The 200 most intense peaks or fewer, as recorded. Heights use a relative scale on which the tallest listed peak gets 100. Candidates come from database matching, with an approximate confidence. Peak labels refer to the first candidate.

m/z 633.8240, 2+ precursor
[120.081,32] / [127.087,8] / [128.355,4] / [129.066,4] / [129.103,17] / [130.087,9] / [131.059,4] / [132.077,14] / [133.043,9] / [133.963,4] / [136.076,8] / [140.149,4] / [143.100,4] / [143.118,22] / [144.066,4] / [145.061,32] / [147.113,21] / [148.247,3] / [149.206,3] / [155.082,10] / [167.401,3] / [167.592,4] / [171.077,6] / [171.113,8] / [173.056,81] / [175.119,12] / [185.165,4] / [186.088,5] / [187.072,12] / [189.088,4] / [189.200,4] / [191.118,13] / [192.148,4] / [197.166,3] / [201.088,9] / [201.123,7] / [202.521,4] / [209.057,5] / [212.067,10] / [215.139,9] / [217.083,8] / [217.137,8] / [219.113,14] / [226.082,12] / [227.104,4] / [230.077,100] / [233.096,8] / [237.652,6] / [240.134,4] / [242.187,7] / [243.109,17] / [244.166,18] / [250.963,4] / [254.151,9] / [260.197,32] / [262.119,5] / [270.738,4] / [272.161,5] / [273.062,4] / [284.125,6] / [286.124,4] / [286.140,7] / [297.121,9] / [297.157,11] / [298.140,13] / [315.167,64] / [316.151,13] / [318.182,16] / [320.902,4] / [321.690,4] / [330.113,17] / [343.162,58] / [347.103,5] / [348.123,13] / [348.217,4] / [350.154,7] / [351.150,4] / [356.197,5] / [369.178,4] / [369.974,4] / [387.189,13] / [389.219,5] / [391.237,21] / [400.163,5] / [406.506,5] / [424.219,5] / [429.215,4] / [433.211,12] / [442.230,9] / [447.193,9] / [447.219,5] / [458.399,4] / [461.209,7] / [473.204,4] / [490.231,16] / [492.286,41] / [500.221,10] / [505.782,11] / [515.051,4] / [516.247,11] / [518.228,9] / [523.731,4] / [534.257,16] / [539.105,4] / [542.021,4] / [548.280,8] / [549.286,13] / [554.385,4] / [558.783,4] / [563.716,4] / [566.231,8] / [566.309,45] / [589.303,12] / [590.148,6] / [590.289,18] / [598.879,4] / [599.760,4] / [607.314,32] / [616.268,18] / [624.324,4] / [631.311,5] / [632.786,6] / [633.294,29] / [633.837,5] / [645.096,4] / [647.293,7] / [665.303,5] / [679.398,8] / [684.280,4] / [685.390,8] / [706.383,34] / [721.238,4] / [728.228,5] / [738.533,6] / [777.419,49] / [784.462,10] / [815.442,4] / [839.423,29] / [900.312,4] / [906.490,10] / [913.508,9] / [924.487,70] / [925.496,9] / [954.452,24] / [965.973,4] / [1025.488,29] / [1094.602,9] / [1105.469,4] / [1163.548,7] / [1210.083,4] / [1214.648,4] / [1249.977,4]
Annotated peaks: b2 (230.077), b1 (173.056), y8 (924.487), a3 (315.167), b3 (343.162), y7 (777.419), y4 (492.286), y6 (706.383), Imm-F (120.081), a1 (145.061), y2 (260.197), y5 (607.314), internal-GI-CO (143.118), y1 (147.113), y3 (391.237), y5-NH3 (590.289), y1-H2O (129.103), internal-DTM-H2O (330.113), b4 (490.231), internal-GIF (318.182), internal-FA (219.113), internal-DTM (348.123), internal-VDT (316.151), internal-AVDT (387.189), internal-FA-CO (191.118), internal-VDT-H2O (298.140), y5-H2O (589.303), internal-FAVD (433.211), b2-H2O (212.067), y8+i (925.496), internal-VDTM (447.193), y1-NH3 (130.087), y10 (1094.602), internal-DT (217.083), internal-GI (171.113), internal-TM (233.096), internal-AVD (286.140), y2-H2O (242.187), internal-DTML (461.209), internal-GIFA (389.219), internal-DT-CO (189.088)
Best match: (+43.01)-EGIFAVDTMLK (confidence 99%)
PTMs: carbamylation on the N-terminus
Intensity explained: 54%
Bond coverage: 10 of 10
Source protein: E3 ubiquitin-protein ligase TRIP12 (TRIP12, Q14669)
Position in protein: 741-751
Measured neutral mass: 1265.633 Da

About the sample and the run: Taxonomy: Homo sapiens. Recorded for this sample: clinical group: histologically normal; time: adult; material: monocytes; extract: basic reversed-phase peptide fractionation; method: basic reversed-phase fractionation, LTQ Orbitrap Elite; fraction: 25. Digestion enzyme: trypsin. Fragmented by HCD.